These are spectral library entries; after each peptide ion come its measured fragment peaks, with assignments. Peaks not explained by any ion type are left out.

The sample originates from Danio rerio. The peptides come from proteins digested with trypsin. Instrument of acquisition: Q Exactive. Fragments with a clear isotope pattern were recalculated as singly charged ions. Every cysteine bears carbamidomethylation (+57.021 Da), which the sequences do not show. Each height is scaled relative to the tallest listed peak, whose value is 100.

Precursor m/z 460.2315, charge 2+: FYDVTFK
120.081 100 imm(F)
129.102 8 y1-H2O
130.086 5 y1-NH3
136.076 43 imm(Y)
147.113 3 y1
249.123 1 int(TF)
279.098 3 int(YD)
283.144 24 a2
426.165 1 b3
494.298 7 y4
609.323 23 y5
772.385 15 y6
Conf.: fairly confident, 95%

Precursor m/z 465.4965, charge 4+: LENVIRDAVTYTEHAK
102.055 24 imm(E)
110.072 30 imm(H)
129.102 21 y1-H2O
130.086 13 y1-NH3
136.076 100 imm(Y)
147.113 19 y1
201.123 21 y2-NH3
215.139 61 a2
218.150 9 y2
225.123 13 b2-H2O
243.133 28 b2
355.210 20 y3
368.156 8 int(TEH)
456.251 8 b4
484.248 10 y4
748.360 35 y6
849.409 21 y7
1403.732 21 y12
1502.792 10 y13
Conf.: confident, 99%

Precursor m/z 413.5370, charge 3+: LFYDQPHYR
101.071 16 imm(Q)
110.071 8 imm(H)
120.081 95 imm(F)
136.076 66 imm(Y)
175.119 13 y1
233.165 30 a2
235.118 4 int(PH)
238.124 4 y3 2+
244.093 4 int(DQ)
251.102 9 int(YD-CO)
261.160 3 b2
279.098 8 int(YD)
283.144 26 int(FY-CO)
311.140 5 int(FY)
321.153 1 y2-NH3
338.182 10 y2
399.681 1 y6-NH3 2+
407.154 2 int(YDQ)
408.194 2 y6 2+
426.165 5 int(FYD)
475.239 7 y3
555.269 2 y4-NH3
563.255 2 y8 2+
572.293 100 y4
683.323 14 y5-NH3
700.351 20 y5
798.354 2 y6-NH3
815.379 32 y6
978.444 7 y7
Conf.: confident, 99%